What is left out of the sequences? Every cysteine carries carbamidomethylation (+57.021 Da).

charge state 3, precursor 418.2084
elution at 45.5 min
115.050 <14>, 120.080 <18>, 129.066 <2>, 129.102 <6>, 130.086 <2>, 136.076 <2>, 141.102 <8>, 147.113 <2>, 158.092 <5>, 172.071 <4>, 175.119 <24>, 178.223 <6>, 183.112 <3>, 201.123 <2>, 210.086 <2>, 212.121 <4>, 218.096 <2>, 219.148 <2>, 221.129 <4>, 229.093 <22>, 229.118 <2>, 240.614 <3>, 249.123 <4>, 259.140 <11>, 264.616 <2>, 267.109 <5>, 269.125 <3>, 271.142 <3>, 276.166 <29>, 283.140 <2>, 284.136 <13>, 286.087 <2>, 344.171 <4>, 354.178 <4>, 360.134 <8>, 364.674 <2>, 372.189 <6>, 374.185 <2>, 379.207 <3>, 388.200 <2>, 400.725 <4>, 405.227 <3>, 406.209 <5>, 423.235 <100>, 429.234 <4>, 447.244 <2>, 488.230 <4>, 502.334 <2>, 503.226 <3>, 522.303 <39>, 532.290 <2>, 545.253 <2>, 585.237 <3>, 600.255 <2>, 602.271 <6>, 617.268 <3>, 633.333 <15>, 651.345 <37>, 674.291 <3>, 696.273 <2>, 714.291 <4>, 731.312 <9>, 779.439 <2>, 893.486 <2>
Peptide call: GGNMK[+114.0429]EVFTR - confident
Chemical formula: C52H85N17O17S
Monoisotopic mass: 1251.6030 Da
Mass error: +0.3 ppm
Matched intensity: 79%
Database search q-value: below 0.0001
Protein match: Creatine kinase B-type (CKB, P12277)
Taxon: Homo sapiens
Residues whose order the peaks leave open: none
Identified fragments:
mz,ion
115.050,b2
120.080,Imm-F
158.092,y1-NH3
172.071,internal GN
175.119,y1
201.123,internal EV-CO
212.121,y3++
221.129,internal FT-CO
229.093,b3
229.118,internal EV
249.123,internal FT
259.140,y2-NH3
276.166,y2
354.178,internal K[+114.0429]E-H2O
360.134,b4
372.189,internal K[+114.0429]E
374.185,internal MK[+114.0429]
405.227,y3-H2O
406.209,y3-NH3
423.235,y3
447.244,y6++
488.230,internal NMK[+114.0429]
503.226,internal MK[+114.0429]E
522.303,y4
545.253,internal GNMK[+114.0429]
602.271,b5
617.268,internal NMK[+114.0429]E
633.333,y5-H2O
651.345,y5
714.291,b6-NH3
731.312,b6
893.486,y6

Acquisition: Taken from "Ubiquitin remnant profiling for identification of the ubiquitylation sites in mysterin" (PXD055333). Organism: Homo sapiens. Sample details: strain: HEK293T; material: cells; extract: K-ε-GG ubiquitin remnant peptide enrichment. Cleavage enzyme: trypsin. Instrument: Orbitrap Fusion Lumos; fragmentation: HCD.